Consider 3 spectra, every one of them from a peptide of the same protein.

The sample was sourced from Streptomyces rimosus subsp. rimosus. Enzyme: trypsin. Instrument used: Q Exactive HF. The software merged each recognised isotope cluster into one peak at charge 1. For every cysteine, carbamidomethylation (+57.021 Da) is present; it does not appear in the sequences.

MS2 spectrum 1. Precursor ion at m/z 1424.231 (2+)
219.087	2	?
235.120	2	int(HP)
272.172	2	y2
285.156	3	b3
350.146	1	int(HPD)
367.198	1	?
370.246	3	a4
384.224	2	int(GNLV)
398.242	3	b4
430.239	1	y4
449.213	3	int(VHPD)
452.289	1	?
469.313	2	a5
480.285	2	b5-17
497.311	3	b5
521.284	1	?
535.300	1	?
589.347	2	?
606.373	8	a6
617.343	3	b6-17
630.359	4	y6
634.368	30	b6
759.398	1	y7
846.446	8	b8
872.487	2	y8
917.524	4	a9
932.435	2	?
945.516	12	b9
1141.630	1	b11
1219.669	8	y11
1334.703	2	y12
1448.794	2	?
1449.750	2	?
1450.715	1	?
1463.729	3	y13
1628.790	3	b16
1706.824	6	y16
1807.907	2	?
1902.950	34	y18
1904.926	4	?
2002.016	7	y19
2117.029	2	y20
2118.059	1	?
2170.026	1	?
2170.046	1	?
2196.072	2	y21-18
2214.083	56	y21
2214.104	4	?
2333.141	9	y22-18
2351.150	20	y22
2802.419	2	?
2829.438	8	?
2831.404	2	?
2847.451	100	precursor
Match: LGNLVHPDVPVGGEEDFTVLETVGTPR
Estimated probability: 99%
Could also be: none close

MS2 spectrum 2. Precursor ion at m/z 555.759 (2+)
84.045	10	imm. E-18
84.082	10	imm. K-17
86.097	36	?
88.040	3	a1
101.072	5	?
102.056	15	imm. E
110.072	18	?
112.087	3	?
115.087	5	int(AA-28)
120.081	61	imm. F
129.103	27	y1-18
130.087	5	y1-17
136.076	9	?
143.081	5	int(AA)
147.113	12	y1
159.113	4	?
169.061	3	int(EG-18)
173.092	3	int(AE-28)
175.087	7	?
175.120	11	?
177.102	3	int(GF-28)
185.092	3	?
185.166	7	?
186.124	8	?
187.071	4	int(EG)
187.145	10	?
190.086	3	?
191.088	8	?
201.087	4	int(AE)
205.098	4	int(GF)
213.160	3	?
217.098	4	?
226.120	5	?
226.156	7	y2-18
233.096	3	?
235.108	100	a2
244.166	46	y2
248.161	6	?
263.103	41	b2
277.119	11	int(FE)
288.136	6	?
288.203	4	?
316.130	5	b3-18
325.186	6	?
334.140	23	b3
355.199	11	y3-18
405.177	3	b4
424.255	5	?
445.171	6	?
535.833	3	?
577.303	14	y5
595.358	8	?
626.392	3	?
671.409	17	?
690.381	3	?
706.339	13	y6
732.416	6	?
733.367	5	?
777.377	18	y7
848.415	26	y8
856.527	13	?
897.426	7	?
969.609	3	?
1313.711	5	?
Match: DFAAEGFEPK
Estimated probability: 99%
Could also be: none close

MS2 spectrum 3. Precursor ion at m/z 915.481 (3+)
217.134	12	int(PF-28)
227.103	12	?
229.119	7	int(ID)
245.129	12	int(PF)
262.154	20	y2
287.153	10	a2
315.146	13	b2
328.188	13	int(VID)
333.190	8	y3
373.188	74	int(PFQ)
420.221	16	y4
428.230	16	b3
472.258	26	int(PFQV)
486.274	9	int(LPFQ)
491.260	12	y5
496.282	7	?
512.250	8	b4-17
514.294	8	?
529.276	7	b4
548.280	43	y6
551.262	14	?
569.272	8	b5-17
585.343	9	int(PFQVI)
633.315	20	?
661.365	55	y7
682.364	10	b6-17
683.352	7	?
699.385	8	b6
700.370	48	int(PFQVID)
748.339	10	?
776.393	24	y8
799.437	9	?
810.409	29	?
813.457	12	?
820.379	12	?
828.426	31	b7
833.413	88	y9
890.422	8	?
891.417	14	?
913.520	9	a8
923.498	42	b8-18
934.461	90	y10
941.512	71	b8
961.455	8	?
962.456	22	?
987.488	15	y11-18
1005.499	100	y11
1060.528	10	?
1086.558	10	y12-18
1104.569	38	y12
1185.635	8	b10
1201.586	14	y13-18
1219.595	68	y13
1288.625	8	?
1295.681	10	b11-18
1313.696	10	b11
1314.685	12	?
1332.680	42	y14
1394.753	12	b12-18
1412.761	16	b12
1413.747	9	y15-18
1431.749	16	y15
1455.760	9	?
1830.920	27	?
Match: QWLTGLELPFQVIDVATGDLGASASR
Estimated probability: 99%
Could also be: none close

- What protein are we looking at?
  Serine--tRNA ligase (serS, A0ABY3Z2B6).

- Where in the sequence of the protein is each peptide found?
  LGNLVHPDVPVGGEEDFTVLETVGTPR (89-115), DFAAEGFEPK (116-125), QWLTGLELPFQVIDVATGDLGASASR (294-319).

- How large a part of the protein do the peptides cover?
  Of the 416 residues in the protein, the peptides cover 63, or 15%.